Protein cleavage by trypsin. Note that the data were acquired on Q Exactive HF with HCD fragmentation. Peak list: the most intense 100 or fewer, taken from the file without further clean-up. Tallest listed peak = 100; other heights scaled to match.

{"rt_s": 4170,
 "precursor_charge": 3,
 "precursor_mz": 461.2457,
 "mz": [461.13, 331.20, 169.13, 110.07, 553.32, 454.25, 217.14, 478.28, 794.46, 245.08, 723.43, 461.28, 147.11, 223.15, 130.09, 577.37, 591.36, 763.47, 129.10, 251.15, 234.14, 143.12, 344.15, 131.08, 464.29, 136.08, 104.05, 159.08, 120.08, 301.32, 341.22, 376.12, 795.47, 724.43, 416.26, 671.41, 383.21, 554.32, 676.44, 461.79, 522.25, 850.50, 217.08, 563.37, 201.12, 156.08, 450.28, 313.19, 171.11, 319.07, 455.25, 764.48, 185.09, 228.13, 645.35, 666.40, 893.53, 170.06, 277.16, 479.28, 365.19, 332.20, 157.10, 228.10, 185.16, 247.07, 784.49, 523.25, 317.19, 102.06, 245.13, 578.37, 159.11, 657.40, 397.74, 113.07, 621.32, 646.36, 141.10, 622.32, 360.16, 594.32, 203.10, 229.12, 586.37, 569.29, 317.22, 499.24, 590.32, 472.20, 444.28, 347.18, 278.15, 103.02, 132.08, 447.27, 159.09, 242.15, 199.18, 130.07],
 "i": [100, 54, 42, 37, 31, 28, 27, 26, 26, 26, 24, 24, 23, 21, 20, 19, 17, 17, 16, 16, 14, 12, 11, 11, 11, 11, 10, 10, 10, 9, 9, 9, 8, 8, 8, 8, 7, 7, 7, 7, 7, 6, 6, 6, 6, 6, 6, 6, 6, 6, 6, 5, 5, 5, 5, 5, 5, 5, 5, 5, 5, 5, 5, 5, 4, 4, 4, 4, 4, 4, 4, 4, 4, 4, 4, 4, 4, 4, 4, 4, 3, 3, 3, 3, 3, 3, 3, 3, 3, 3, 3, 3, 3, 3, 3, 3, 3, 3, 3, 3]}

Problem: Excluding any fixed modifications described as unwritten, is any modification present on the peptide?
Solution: No modification to report.

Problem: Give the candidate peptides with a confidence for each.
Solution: LMDEVAGIVAARH 0.99

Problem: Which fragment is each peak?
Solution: {"102.06": "Imm-E", "104.05": "Imm-M", "110.07": "Imm-H", "156.08": "y1", "217.14": "a2", "228.13": "int(VAG)", "242.15": "int(AGI)", "245.13": "b2", "277.16": "y5++", "341.22": "int(VAGI)", "344.15": "int(DEV)", "360.16": "b3", "376.12": "int(MDE)", "383.21": "y3", "397.74": "y8++", "447.27": "y9++", "454.25": "y4", "455.25": "y4 M+1", "553.32": "y5", "554.32": "y5 M+1", "666.40": "y6", "723.43": "y7", "724.43": "y7 M+1", "794.46": "y8", "795.47": "y8 M+1", "893.53": "y9"}

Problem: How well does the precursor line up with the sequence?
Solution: The m/z should be 461.2467 in theory, so the error is -2.2 ppm.

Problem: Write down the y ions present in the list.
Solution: y1, y3, y4, y5, y6, y7, y8 and y9.

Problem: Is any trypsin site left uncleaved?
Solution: 1 found, after R12.